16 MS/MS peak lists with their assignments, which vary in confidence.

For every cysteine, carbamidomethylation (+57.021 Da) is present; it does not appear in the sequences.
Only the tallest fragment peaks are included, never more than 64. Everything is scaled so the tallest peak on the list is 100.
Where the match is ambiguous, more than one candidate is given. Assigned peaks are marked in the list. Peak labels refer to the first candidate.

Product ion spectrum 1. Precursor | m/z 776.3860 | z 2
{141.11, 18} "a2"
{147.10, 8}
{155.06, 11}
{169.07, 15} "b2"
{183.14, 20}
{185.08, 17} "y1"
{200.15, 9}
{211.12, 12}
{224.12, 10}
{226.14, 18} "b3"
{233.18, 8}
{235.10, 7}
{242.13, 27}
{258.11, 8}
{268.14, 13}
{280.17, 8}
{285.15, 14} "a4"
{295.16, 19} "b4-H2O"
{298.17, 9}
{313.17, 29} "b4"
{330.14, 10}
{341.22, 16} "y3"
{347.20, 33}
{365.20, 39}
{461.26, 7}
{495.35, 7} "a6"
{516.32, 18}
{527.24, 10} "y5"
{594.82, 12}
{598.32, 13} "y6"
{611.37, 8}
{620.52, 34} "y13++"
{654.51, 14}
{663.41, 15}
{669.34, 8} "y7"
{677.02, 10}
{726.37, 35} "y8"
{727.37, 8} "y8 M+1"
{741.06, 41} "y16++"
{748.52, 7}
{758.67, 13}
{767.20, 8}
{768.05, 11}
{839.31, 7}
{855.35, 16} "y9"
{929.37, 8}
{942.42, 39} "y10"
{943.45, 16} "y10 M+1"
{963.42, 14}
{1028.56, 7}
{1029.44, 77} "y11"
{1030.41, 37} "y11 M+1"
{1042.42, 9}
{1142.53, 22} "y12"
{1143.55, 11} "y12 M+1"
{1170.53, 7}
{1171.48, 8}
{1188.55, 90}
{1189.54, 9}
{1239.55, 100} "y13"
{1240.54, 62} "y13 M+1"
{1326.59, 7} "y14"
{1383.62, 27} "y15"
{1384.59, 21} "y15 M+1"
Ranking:
1. APGSPLSSEGAAGEGVR[Label:13C(6)15N(4)], probability 0.99
PTMs: a heavy SILAC label on R17; Mass error: +0.7 ppm; Protein match: CapZ-interacting protein (RCSD1, Q6JBY9); Location: 213-229

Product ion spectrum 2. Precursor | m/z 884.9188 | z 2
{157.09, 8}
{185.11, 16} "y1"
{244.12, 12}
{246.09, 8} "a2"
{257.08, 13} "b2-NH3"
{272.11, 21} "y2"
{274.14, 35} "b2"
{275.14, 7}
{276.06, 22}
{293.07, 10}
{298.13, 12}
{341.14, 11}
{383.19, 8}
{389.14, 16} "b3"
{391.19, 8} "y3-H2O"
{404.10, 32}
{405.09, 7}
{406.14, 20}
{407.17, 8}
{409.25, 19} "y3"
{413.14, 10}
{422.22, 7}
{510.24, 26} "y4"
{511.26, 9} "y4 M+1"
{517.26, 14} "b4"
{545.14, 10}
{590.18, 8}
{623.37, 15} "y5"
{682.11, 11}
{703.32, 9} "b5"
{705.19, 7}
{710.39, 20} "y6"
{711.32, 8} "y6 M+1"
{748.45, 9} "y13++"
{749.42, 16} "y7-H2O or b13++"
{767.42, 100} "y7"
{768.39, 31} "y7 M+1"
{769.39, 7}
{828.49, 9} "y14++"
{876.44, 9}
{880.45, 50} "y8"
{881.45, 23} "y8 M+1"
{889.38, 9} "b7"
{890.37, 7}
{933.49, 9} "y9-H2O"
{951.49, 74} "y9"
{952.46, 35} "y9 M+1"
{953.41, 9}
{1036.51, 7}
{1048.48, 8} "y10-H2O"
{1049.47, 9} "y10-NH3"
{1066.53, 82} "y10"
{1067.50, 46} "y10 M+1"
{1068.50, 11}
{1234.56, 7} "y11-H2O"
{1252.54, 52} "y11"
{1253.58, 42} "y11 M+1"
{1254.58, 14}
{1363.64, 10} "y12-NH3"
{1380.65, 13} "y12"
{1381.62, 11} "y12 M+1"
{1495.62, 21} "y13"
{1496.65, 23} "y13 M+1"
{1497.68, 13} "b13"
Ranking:
1. ICDQWDALGSLTHSR[Label:13C(6)15N(4)], probability 0.99
PTMs: a heavy SILAC label on R15; Mass error: -0.4 ppm; Protein match: Alpha-actinin-4 (ACTN4, O43707); Location: 498-512

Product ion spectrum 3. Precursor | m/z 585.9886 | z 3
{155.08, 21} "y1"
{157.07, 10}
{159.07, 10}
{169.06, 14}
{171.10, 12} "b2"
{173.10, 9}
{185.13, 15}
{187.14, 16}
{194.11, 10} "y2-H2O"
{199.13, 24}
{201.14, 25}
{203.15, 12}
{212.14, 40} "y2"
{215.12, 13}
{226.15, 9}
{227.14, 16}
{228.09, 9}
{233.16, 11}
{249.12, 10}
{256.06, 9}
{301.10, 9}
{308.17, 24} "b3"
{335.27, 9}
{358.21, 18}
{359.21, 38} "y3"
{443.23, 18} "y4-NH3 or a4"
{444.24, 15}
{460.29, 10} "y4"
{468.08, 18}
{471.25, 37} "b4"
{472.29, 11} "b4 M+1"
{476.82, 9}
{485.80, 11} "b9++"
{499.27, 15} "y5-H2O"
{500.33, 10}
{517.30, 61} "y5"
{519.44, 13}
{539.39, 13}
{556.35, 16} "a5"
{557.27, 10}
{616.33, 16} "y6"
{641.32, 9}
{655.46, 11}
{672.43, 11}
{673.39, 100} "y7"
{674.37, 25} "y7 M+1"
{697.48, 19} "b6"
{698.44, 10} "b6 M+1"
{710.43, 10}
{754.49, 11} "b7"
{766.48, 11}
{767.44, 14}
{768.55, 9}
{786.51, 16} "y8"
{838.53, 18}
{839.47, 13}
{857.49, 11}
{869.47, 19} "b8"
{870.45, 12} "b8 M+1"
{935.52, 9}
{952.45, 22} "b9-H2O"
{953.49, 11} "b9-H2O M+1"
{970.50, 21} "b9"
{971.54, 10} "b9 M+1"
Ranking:
1. IGHYILGDTLGVGTFGK[Label:13C(6)15N(2)], probability 0.99
PTMs: a heavy SILAC label on K17; Mass error: -0.4 ppm; Protein match: 5'-AMP-activated protein kinase catalytic subunit alpha-1 (PRKAA1, Q13131); Location: 24-40

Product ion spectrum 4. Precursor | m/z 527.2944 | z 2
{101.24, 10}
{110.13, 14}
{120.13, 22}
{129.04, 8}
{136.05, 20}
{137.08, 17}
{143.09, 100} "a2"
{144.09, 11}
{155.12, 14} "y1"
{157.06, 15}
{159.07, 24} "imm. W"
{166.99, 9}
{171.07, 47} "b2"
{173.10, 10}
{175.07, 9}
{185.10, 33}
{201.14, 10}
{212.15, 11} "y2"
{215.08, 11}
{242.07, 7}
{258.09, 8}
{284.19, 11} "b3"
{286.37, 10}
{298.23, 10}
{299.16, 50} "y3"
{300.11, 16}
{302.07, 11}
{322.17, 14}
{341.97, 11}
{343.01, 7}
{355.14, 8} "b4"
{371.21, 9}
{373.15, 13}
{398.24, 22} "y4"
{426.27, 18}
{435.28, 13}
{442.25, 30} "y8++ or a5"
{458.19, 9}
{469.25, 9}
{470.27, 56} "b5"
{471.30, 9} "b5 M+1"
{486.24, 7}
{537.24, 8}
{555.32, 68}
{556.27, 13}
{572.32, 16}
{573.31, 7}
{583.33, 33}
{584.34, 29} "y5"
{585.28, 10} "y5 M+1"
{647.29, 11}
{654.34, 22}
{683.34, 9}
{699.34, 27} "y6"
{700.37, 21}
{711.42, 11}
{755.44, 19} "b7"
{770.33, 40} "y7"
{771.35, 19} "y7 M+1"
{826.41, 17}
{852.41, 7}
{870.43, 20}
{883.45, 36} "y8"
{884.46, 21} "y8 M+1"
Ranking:
1. AVLADWVSGK[Label:13C(6)15N(2)], probability 0.99
PTMs: a heavy SILAC label on K10; Mass error: -0.3 ppm; Protein match: Guanine nucleotide-binding protein-like 3-like protein (GNL3L, Q9NVN8); Location: 387-396

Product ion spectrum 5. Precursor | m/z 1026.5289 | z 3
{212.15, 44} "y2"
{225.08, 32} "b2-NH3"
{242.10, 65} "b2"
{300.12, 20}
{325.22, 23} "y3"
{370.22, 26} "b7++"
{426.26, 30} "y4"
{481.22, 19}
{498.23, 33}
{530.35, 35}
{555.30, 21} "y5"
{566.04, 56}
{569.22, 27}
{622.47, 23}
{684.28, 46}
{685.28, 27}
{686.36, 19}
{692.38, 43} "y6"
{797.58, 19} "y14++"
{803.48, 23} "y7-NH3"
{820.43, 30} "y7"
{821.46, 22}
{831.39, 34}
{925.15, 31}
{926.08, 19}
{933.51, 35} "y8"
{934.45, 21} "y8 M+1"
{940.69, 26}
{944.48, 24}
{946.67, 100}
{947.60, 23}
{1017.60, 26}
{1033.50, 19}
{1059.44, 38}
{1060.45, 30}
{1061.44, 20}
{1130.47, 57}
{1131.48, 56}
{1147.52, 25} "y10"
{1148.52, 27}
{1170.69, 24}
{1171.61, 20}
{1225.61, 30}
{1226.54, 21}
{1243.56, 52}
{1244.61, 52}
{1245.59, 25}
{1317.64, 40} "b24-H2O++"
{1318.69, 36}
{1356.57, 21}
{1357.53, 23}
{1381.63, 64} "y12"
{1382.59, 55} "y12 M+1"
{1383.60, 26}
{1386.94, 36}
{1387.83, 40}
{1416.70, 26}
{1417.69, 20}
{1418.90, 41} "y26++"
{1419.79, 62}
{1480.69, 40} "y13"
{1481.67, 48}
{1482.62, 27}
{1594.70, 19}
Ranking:
1. IQPGSQQADFLDALIVSM[Oxidation]DVIQHETIGK[Label:13C(6)15N(2)], probability 0.99
PTMs: oxidation on M18 and a heavy SILAC label on K28; Mass error: +0.6 ppm; Protein match: X-ray repair cross-complementing protein 5 (XRCC5, P13010); Location: 98-125

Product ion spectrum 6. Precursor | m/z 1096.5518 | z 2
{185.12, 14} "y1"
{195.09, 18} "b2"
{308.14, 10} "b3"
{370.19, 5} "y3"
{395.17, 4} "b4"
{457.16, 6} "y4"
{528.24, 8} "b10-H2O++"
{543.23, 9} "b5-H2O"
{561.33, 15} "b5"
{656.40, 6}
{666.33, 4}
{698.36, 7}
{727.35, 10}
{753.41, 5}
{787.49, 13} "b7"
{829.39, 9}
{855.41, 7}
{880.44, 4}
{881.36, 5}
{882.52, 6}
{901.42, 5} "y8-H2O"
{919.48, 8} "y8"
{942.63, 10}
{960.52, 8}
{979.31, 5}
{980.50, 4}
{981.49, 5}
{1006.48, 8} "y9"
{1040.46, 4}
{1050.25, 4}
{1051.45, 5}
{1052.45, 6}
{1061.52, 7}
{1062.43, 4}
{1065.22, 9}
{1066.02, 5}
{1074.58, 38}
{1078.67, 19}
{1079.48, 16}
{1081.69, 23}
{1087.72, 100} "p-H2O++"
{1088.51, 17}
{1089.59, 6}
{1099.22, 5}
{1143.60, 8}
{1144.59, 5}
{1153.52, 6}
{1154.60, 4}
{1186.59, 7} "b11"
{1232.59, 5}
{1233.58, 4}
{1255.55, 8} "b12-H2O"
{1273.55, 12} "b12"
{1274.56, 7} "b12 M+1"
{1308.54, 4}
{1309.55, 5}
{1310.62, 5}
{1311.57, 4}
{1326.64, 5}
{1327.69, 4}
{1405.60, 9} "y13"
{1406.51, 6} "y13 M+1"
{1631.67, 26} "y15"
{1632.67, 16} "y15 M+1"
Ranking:
1. GHLSR[Label:13C(6)15N(4)]PEAQSLSPYTTSANR[Label:13C(6)15N(4)], probability 0.99
PTMs: a heavy SILAC label on R5 and a heavy SILAC label on R20; Mass error: +0.3 ppm; Protein match: Metastasis-associated protein MTA2 (MTA2, O94776); Location: 424-443

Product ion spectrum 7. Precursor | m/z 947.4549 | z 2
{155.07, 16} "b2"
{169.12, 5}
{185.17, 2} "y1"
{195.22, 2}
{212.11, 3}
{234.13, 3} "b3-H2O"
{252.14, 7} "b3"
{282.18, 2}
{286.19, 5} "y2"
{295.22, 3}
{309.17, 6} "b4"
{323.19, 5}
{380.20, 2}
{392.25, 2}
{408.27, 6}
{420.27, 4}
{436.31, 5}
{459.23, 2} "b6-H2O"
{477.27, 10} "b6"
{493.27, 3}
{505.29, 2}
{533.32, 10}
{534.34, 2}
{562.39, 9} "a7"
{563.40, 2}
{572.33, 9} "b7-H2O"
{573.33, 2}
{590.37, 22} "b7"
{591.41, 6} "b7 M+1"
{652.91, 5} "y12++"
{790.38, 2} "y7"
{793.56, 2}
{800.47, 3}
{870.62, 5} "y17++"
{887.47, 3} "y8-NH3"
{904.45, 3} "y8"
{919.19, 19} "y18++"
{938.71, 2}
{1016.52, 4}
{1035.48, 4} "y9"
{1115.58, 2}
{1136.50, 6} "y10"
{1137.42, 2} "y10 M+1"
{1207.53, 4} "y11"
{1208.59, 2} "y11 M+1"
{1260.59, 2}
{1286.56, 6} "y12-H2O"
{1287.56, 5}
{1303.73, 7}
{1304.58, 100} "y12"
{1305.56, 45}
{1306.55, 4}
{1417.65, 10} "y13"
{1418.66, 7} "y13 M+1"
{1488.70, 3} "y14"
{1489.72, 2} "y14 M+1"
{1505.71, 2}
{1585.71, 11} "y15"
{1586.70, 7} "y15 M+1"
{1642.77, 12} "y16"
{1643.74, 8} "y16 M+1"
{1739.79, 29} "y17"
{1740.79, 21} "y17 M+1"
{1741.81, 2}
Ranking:
1. GPPGPALPATMNNSSSETR[Label:13C(6)15N(4)], probability 0.99
PTMs: a heavy SILAC label on R19; Mass error: +1.4 ppm; Protein match: Condensin complex subunit 2 (NCAPH, Q15003); Location: 2-20

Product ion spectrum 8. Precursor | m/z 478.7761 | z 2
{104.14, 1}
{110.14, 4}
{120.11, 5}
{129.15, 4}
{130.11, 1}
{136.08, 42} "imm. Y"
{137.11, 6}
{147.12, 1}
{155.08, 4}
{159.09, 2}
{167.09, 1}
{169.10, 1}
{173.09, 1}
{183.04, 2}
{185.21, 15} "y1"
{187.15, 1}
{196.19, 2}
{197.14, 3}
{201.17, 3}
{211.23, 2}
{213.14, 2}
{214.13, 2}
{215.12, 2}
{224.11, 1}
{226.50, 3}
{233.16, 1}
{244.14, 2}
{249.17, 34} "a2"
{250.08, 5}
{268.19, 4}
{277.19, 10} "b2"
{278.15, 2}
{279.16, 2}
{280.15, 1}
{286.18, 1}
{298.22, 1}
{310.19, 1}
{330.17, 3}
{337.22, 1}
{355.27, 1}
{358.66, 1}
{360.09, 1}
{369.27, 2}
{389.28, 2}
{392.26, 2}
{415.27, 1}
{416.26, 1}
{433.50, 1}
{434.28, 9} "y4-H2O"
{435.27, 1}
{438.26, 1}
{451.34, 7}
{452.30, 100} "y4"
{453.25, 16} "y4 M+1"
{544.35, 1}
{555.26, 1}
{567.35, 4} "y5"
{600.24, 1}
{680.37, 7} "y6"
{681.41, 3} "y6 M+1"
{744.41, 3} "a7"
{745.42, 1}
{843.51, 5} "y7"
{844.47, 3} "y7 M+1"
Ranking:
1. LYLDPGLR[Label:13C(6)15N(4)], probability 0.99
PTMs: a heavy SILAC label on R8; Mass error: +1.1 ppm; Protein match: Multifunctional procollagen lysine hydroxylase and glycosyltransferase LH3 (PLOD3, O60568); Location: 198-205

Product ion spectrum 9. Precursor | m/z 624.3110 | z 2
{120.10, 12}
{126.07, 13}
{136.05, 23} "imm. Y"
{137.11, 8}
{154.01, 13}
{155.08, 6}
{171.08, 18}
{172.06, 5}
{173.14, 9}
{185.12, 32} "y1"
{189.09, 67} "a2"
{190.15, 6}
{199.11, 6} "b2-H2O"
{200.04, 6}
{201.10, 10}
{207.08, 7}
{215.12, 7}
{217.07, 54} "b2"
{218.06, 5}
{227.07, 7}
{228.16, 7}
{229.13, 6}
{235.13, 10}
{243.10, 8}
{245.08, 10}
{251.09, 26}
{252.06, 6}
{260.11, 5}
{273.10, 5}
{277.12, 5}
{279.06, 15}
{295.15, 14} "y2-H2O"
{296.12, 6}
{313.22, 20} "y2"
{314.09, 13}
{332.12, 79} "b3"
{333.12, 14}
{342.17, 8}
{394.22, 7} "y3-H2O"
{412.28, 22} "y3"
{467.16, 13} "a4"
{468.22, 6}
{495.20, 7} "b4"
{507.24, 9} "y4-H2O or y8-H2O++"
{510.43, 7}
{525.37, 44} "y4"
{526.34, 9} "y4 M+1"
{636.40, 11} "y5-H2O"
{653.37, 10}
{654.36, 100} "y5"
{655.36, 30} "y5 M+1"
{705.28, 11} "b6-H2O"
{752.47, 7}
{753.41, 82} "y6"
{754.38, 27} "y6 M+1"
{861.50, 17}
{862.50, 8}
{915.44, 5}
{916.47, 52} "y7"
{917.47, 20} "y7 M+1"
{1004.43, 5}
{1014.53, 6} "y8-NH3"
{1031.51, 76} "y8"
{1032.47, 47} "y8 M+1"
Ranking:
1. SEDYVELVQR[Label:13C(6)15N(4)], probability 0.99
PTMs: a heavy SILAC label on R10; Mass error: +0.4 ppm; Protein match: Multifunctional procollagen lysine hydroxylase and glycosyltransferase LH3 (PLOD3, O60568); Location: 441-450

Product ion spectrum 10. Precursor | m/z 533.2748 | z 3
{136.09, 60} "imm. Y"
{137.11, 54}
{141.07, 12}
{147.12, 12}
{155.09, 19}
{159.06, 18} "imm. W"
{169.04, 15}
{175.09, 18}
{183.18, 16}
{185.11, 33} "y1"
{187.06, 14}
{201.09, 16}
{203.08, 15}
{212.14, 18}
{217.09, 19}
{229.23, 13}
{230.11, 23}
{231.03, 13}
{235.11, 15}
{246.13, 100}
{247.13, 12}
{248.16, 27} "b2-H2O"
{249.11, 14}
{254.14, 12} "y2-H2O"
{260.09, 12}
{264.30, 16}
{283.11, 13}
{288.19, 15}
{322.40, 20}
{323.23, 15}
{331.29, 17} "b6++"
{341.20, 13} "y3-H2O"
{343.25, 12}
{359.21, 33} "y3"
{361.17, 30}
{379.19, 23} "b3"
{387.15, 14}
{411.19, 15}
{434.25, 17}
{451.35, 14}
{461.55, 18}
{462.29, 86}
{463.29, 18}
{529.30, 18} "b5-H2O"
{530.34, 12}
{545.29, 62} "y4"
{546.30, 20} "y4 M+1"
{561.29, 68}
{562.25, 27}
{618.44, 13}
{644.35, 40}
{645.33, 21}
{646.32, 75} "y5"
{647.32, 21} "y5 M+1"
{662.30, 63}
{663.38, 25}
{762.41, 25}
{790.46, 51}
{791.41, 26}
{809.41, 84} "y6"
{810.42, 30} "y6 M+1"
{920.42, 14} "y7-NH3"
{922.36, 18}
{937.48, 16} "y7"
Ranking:
1. EK[Label:13C(6)15N(2)]LPANQYTWSSR[Label:13C(6)15N(4)], probability 0.99
PTMs: a heavy SILAC label on K2 and a heavy SILAC label on R13; Mass error: +0.7 ppm; Protein match: Tripeptidyl-peptidase 2 (TPP2, P29144); Location: 400-412

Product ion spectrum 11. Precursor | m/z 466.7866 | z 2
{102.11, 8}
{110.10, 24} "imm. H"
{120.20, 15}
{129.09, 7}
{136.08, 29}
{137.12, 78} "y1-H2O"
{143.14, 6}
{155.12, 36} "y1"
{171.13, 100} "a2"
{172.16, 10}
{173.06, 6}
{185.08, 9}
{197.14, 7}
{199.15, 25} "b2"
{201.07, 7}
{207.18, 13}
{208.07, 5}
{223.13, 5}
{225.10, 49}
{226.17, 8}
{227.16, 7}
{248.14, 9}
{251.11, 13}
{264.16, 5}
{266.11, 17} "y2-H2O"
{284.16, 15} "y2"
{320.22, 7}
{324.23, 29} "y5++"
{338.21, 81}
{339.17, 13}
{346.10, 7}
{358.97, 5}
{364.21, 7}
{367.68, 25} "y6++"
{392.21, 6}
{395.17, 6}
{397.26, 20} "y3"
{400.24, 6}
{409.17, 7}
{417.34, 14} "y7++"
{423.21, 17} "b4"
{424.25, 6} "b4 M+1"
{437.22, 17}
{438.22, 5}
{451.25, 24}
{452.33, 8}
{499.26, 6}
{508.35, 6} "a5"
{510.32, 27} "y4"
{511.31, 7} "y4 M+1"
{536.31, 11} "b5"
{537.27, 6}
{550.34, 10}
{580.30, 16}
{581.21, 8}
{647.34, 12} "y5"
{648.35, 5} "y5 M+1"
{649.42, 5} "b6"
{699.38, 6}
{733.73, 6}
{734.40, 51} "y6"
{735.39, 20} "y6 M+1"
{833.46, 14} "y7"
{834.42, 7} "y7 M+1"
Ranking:
1. VVSHLIEK[Label:13C(6)15N(2)], probability 0.99
PTMs: a heavy SILAC label on K8; Mass error: +0.5 ppm; Protein match: Plakophilin-3 (PKP3, Q9Y446); Location: 696-703

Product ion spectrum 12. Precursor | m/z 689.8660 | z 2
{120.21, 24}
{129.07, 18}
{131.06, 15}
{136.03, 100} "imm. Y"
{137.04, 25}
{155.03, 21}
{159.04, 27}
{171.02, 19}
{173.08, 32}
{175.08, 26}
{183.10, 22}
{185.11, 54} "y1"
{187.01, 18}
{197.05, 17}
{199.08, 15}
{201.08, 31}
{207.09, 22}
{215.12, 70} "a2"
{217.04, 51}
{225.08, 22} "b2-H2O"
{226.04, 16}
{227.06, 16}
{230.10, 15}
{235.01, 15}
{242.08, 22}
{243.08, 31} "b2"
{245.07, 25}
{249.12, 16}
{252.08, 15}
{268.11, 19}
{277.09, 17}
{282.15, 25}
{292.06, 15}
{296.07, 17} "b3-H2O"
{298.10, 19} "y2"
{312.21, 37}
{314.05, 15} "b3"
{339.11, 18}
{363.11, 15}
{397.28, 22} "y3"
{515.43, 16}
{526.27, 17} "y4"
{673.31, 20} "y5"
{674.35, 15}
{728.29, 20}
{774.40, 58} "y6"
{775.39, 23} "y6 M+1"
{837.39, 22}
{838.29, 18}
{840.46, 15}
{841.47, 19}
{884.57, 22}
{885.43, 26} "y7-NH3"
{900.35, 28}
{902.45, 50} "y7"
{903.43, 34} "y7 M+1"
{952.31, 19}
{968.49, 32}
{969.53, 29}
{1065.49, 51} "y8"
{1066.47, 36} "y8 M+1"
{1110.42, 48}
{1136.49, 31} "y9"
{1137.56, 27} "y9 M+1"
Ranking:
1. ELAYQTFEVLR[Label:13C(6)15N(4)], probability 0.99
PTMs: a heavy SILAC label on R11; Mass error: +0.5 ppm; Protein match: Probable ATP-dependent RNA helicase DDX10 (DDX10, Q13206); Location: 152-162

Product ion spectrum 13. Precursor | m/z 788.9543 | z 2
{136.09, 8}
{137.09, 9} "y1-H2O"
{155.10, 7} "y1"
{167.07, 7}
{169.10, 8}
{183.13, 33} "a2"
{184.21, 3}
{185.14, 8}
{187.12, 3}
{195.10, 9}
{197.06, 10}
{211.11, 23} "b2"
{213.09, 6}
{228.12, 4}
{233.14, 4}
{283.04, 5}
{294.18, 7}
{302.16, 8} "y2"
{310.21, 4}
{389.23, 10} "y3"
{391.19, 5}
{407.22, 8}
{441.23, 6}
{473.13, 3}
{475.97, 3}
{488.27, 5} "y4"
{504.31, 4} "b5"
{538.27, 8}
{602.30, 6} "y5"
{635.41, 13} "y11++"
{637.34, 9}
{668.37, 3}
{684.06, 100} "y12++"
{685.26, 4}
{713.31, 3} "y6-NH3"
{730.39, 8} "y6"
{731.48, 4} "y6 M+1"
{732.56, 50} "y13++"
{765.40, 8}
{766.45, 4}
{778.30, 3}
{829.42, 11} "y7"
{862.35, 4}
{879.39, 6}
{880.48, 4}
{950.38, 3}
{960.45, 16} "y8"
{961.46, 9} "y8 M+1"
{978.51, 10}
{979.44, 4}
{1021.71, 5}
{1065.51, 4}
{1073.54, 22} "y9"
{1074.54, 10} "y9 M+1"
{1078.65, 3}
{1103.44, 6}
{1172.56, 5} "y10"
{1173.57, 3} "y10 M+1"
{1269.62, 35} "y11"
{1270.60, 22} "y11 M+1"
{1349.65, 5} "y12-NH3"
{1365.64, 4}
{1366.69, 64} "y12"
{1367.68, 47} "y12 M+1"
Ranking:
1. IPPPVIMVQNVSFK[Label:13C(6)15N(2)], probability 0.99
PTMs: a heavy SILAC label on K14; Mass error: +0.1 ppm; Protein match: ATP-binding cassette sub-family F member 2 (ABCF2, Q9UG63); Location: 391-404

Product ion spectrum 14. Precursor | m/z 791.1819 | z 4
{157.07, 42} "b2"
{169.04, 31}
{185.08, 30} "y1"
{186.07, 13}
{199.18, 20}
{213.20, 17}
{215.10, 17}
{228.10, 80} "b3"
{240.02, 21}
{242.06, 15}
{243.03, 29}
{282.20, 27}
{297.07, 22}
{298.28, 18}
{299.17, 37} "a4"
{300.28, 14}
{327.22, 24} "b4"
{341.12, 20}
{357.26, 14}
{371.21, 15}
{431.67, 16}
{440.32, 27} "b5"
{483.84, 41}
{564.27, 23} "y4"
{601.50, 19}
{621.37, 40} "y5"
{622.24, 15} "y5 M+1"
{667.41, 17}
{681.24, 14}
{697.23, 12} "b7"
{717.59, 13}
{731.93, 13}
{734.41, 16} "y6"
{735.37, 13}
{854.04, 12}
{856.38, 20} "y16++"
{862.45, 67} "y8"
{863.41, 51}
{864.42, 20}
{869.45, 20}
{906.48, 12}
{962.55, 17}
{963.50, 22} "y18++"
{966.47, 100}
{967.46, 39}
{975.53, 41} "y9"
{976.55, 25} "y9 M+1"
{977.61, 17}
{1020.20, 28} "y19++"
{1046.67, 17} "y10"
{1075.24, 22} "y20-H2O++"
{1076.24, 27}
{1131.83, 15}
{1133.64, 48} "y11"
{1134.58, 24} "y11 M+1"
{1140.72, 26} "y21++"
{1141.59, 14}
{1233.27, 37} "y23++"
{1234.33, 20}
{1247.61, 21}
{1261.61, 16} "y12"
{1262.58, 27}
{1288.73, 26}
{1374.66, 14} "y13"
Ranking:
1. VGAVLEQGQLQNTLHAQLQSALAGLGHEIR[Label:13C(6)15N(4)], probability 0.99
PTMs: a heavy SILAC label on R30; Mass error: +0.1 ppm; Protein match: Protein unc-13 homolog D (UNC13D, Q70J99); Location: 728-757

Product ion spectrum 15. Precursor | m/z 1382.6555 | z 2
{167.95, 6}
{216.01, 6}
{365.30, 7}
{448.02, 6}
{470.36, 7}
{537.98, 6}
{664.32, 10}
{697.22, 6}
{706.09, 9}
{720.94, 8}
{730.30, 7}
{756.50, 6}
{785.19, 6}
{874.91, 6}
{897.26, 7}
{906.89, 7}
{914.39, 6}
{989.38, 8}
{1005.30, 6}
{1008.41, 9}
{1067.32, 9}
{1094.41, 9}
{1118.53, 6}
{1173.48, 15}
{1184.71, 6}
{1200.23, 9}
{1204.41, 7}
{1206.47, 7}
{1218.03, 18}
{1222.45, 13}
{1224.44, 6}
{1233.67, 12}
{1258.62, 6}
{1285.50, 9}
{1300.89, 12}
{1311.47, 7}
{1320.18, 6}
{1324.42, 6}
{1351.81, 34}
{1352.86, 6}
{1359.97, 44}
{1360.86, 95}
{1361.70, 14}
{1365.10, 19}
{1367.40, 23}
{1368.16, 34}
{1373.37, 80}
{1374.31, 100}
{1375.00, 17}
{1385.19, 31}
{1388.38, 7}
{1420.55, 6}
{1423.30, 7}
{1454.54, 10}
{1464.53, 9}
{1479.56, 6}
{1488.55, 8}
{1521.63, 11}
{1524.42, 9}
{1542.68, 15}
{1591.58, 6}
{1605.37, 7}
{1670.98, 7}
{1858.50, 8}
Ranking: unassigned

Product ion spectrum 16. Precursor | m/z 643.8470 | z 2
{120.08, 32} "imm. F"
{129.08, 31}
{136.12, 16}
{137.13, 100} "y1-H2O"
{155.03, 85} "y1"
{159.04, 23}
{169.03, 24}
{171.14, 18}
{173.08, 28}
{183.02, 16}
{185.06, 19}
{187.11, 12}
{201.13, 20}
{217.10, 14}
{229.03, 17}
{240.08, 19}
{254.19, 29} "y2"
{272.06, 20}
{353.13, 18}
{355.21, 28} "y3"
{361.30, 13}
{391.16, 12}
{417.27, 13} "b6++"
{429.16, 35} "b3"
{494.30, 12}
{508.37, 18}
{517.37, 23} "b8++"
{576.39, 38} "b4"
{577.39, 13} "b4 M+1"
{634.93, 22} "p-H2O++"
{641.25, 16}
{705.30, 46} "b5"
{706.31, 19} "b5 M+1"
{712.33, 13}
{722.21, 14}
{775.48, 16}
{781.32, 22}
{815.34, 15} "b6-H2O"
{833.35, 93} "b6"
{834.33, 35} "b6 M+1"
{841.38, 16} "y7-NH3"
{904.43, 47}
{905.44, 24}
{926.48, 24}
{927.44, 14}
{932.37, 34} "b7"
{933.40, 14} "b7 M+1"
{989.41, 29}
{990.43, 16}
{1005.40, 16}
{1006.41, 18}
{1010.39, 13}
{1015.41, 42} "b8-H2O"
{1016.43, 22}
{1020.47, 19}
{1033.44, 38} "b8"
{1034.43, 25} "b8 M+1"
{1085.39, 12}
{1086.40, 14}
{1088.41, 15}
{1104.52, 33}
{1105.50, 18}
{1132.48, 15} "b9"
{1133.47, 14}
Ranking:
1. R[Label:13C(6)15N(4)]FDFEQVTVK[Label:13C(6)15N(2)], probability 0.99
PTMs: a heavy SILAC label on R1 and a heavy SILAC label on K10; Mass error: +0.7 ppm; Protein match: Microprocessor complex subunit DGCR8 (DGCR8, Q8WYQ5); Location: 447-456

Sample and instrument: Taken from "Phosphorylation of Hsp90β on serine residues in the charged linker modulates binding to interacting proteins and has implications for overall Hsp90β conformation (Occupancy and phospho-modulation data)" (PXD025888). The sample is from Homo sapiens. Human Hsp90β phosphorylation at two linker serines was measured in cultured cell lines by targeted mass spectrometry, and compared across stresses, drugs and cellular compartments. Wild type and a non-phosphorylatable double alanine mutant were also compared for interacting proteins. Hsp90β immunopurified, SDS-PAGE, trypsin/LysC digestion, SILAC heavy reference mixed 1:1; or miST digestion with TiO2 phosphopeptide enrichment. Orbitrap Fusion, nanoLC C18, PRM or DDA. Run on Orbitrap Fusion. MS2 resolution: low (0.5 m/z tolerance).